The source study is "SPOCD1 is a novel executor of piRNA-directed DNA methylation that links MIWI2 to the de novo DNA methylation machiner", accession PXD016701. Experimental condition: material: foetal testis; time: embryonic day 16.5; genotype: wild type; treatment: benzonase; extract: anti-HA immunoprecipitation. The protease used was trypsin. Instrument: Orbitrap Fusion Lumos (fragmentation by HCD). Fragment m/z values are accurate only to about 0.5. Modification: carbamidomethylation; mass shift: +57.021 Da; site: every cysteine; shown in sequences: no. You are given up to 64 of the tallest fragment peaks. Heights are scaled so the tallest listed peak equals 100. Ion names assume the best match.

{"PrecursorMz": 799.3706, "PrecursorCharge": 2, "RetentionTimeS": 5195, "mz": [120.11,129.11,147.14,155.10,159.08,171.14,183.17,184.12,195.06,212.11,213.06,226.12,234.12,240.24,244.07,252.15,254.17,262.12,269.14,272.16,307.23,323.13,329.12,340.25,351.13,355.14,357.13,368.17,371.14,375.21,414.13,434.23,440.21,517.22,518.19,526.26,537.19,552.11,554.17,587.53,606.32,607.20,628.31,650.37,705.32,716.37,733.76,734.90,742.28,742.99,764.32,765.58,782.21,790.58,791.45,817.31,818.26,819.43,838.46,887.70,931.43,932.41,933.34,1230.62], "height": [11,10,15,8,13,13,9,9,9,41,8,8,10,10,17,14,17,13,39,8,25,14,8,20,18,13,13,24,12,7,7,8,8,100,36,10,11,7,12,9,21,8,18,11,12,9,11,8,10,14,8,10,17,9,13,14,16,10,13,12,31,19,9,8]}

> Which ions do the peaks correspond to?
y1 +K at 147.14, y3 +TW at 434.23, y5 +GD at 606.32, y6 +V at 705.32, y7 +L at 818.26, b2 +CT at 262.12, b3 +L at 375.21, y1-H2O at 129.11, b2-H2O at 244.07, b3-H2O at 357.13, a2 at 234.12, parent-H2O²⁺ at 790.58, imm(W) at 159.08, y5 M+1 at 607.20, y7 M+1 at 819.43

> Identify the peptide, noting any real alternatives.
1. CTLSSACLVGDTWK, probability 99%

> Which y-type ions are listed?
y1, y3, y5, y6 and y7.